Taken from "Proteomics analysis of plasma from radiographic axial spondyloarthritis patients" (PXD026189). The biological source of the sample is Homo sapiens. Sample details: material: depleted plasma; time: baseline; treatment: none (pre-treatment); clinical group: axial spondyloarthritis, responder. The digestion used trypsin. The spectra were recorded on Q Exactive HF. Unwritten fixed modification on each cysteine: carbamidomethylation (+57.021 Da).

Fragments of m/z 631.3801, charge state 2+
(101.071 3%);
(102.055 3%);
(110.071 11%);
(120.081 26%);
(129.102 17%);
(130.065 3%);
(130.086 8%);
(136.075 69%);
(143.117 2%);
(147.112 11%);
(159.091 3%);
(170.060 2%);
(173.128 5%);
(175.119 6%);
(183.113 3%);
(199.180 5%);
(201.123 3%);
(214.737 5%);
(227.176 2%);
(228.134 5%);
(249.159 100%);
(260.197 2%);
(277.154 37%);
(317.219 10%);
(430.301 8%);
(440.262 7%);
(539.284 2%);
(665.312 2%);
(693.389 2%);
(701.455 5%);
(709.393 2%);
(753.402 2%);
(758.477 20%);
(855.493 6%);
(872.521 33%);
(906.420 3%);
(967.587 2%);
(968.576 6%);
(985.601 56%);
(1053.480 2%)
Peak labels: 147.112 = y1 | 260.197 = y2 | 317.219 = y3 | 430.301 = y4 | 701.455 = y7 | 758.477 = y8 | 872.521 = y9 | 985.601 = y10 | 277.154 = b2 | 129.102 = y1-H2O | 130.086 = y1-NH3 | 855.493 = y9-NH3 | 967.587 = y10-H2O | 968.576 = y10-NH3 | 249.159 = a2 | 199.180 = internal IL-CO | 227.176 = internal IL | 228.134 = internal LN | 136.075 = immonium Y
Top hit: YILNGGTLLGLK, secure
Formula: C59H100N14O16 | Calculated monoisotopic mass: 1260.7442 Da | Precursor error: +1.2 ppm | Bond coverage: 8 of 11 | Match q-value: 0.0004 | Neutral mass: 1260.746 Da | Termini: one end was not made by the enzyme